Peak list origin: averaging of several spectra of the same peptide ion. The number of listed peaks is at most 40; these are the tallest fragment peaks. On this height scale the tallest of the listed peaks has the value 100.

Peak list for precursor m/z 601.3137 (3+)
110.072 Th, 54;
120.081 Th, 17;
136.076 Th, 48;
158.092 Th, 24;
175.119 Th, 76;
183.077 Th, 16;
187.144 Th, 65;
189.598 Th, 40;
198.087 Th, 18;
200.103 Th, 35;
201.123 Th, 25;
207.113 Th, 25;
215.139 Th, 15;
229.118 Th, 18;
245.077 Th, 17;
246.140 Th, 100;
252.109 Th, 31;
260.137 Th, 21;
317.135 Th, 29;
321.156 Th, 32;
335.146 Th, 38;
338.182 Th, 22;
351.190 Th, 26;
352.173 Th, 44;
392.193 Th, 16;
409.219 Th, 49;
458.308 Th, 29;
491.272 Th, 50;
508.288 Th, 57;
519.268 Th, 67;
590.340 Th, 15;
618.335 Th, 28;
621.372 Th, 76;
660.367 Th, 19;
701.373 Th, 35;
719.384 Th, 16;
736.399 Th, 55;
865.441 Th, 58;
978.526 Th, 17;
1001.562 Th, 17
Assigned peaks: 175.119 (y1 +R) | 338.182 (y2 +Y) | 409.219 (y3 +A) | 508.288 (y4 +V) | 621.372 (y5 +L) | 736.399 (y6 +D) | 865.441 (y7 +E) | 978.526 (y8 +I) | 252.109 (b2 +HN) | 158.092 (y1-NH3) | 321.156 (y2-NH3) | 392.193 (y3-NH3) | 187.144 (internal TI-CO) | 201.123 (internal VT) | 215.139 (internal TI) | 229.118 (internal DL) | 245.077 (internal ED) | 110.072 (imm. H) | 136.076 (imm. Y)
Possible sequences:
1. HNM[+57.0215]ALVTIEDLVAYR | 0.95
Mods: carbamidomethylation on M3
Formula: C79H128N22O24S
Calculated monoisotopic mass: 1800.9193 Da
From protein: 3,4-dihydroxy-2-butanone 4-phosphate synthase (ribB, P0A7J0)

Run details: Sample species: Escherichia coli. Fragmentation technique: HCD.